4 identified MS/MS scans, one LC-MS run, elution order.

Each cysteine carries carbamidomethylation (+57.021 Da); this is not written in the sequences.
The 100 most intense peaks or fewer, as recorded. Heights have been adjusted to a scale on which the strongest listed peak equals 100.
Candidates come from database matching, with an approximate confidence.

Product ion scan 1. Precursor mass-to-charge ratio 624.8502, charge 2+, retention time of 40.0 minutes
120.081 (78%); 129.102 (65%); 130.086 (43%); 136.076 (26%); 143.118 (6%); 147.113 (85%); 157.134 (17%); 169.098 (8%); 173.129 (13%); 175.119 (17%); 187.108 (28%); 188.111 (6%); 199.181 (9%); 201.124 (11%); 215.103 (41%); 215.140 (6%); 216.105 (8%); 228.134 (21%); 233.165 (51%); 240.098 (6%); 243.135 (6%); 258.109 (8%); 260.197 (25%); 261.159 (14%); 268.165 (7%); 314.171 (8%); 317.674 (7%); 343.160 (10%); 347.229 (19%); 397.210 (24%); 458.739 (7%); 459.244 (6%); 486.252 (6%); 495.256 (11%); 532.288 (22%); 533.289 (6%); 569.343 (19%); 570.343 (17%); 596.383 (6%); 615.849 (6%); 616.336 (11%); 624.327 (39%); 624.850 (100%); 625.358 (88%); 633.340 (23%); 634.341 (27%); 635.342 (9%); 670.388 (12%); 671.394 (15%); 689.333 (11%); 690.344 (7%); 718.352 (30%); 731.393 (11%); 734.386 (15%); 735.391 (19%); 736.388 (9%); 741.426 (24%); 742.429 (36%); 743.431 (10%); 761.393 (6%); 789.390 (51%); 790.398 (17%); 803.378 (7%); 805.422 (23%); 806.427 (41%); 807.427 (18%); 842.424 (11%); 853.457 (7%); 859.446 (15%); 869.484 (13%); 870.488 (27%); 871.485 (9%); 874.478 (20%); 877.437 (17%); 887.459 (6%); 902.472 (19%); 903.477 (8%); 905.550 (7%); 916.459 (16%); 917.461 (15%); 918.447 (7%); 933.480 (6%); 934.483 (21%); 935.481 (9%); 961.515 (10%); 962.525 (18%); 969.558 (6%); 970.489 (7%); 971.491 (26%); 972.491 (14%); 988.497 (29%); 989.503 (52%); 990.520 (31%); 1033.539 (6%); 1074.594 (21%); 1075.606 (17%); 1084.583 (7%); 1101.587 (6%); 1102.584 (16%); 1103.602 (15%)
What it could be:
1) RFLDGEAISIK (near certain, 99%)
Chemical formula: C56H93N15O17; Calculated monoisotopic mass: 1247.6874 Da; Precursor error: -1.2 ppm; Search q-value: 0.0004; Neutral mass: 1247.686 Da
What each peak is:
624.85,parent++
147.11,y1+
120.08,imm(F)
129.10,y1-H2O+
989.50,b9+
789.39,b7+
130.09,y1-NH3+
718.35,b6+
971.49,b9-H2O+
260.20,y2+
532.29,b4+
1074.59,a10+
874.48,a8+
902.47,b8+
347.23,y3+
1075.61,a10+ M+1
790.40,b7+ M+1
1102.58,b10+
972.49,b9-H2O+ M+1
495.26,b9++
616.34,parent-NH3++
961.52,a9+
314.17,internal EAI
903.48,b8+ M+1
258.11,internal GEA
1084.58,b10-H2O+
615.85,parent-H2O++
486.25,b9-H2O++
761.39,a7+
240.10,internal GEA-H2O
533.29,b4+ M+1

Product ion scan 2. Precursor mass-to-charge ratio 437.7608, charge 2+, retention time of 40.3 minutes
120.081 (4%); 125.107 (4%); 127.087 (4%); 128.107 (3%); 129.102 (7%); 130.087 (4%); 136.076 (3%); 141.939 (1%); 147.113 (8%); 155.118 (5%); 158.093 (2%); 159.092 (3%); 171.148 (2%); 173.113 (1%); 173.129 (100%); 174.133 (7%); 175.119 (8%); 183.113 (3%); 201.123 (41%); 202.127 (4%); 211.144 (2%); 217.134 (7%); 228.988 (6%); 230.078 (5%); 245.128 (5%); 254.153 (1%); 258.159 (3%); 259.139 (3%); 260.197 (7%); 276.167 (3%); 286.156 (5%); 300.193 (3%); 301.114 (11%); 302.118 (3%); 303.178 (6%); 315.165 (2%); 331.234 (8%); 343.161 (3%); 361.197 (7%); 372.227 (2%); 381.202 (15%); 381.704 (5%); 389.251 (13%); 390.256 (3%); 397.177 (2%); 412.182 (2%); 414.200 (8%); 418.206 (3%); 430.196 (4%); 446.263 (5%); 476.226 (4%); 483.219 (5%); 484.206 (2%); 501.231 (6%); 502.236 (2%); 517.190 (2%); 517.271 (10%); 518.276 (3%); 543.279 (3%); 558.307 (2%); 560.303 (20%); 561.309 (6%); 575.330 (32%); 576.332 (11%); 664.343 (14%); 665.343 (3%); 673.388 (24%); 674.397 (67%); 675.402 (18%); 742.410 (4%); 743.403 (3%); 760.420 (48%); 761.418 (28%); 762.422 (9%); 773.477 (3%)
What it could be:
1) TVVWLTR (near certain, 99%)
Chemical formula: C41H67N11O10; Calculated monoisotopic mass: 873.5072 Da; Precursor error: -0.2 ppm; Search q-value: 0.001; Neutral mass: 873.507 Da
What each peak is:
173.13,a2+
674.40,y5+
201.12,b2+
575.33,y4+
675.40,y5+ M+1
389.25,y3+
576.33,y4+ M+1
175.12,y1+
174.13,a2+ M+1
286.16,internal VW
202.13,b2+ M+1
276.17,y2+
390.26,y3+ M+1
259.14,y2-NH3+
159.09,imm(W)
258.16,y2-H2O+
183.11,b2-H2O+
300.19,b3+
372.23,y3-NH3+
558.31,y4-NH3+
158.09,y1-NH3+

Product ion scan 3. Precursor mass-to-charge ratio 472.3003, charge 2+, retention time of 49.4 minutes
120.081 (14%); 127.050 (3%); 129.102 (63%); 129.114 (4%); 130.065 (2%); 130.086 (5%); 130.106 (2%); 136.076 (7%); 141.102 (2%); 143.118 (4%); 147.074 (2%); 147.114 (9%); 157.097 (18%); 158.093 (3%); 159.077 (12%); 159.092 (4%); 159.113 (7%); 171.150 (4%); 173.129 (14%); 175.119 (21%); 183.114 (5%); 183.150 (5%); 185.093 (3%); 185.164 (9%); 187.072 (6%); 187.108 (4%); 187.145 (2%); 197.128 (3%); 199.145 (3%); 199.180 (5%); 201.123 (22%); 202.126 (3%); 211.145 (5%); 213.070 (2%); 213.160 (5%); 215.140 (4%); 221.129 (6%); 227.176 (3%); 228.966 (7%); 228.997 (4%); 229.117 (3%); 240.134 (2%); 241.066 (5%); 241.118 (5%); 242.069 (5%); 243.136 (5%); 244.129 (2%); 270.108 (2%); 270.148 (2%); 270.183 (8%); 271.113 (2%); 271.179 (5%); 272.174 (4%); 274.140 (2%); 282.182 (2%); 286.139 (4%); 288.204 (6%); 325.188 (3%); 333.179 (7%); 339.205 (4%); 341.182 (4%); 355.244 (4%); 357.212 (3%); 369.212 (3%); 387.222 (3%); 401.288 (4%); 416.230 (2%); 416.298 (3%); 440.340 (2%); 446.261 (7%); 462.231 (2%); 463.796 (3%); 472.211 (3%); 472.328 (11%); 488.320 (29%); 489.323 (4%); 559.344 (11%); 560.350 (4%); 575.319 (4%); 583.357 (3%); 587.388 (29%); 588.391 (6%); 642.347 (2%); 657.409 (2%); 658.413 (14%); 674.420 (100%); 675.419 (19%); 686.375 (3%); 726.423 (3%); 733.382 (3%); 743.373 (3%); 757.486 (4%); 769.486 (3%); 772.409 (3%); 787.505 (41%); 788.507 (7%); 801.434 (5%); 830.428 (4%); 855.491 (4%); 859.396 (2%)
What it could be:
1) GVISVSLIR (near certain, 99%)
Chemical formula: C42H78N12O12; Calculated monoisotopic mass: 942.5862 Da; Precursor error: -0.2 ppm; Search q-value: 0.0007; Neutral mass: 942.586 Da
What each peak is:
674.42,y6+
129.10,a2+
787.51,y7+
587.39,y5+
488.32,y4+
201.12,internal IS
175.12,y1+
675.42,y6+ M+1
157.10,b2+
173.13,internal IS-CO
185.16,internal VI-CO
270.18,b3+
788.51,y7+ M+1
159.11,internal SV-CO
588.39,y5+ M+1
288.20,y2+
271.18,y2-NH3+
183.11,internal IS-H2O
213.16,internal VI
199.18,internal LI-CO
339.21,b4-H2O+
187.11,internal SV
401.29,y3+
129.11,imm(R)
489.32,y4+ M+1
357.21,b4+
158.09,y1-NH3+
202.13,internal IS M+1
227.18,internal LI
387.22,internal ISVS
769.49,b8+
274.14,internal SVS

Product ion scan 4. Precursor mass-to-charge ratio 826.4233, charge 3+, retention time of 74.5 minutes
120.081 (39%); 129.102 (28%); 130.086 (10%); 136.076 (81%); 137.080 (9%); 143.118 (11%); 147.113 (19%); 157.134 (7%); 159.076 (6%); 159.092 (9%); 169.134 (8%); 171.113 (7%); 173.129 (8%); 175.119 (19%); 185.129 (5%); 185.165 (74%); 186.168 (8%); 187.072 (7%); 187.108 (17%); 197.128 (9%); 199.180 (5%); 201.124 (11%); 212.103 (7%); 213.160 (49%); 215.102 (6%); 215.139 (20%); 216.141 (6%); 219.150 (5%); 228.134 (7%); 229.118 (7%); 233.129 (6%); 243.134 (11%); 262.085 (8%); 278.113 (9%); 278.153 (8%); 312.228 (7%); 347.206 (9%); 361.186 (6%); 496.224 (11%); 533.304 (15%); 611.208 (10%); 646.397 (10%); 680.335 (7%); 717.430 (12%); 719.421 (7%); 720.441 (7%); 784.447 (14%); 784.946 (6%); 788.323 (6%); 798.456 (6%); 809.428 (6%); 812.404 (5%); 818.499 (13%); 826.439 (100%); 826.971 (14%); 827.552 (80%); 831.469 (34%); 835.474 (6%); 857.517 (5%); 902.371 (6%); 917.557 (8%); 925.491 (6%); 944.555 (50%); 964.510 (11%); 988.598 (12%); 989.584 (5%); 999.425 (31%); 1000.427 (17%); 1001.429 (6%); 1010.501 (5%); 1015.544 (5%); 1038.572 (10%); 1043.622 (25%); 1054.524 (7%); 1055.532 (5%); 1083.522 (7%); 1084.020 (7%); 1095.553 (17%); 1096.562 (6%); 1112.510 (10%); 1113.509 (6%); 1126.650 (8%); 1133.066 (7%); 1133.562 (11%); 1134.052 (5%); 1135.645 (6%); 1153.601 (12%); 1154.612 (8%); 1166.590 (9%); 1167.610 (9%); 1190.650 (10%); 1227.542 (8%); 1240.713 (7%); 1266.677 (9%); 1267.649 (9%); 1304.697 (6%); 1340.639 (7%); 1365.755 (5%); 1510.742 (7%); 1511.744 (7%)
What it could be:
1) VIVFNLSGHGLLDLPNYESMMK (near certain, 99%)
Chemical formula: C112H177N27O32S2; Calculated monoisotopic mass: 2476.2494 Da; Precursor error: -0.6 ppm; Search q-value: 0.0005; Neutral mass: 2476.248 Da
What each peak is:
136.08,imm(Y)
185.17,a2+
213.16,b2+
120.08,imm(F)
999.43,y8+
129.10,y1-H2O+
147.11,y1+
1000.43,y8+ M+1
496.22,y4+
1133.56,y20++ M+1
130.09,y1-NH3+
1112.51,y9+
137.08,imm(Y) M+1
278.15,y2+
1227.54,y10+
186.17,a2+ M+1
312.23,b3+
1133.07,y20++
1511.74,y13+ M+1
1510.74,y13+
1340.64,y11+
1084.02,y19++ M+1
1083.52,y19++
788.32,y6+
902.37,y7+
1001.43,y8+ M+2
361.19,internal VFN
1113.51,y9+ M+1
1365.76,b13+

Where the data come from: Digested with trypsin. Instrument and fragmentation method: Orbitrap Exploris 480, HCD.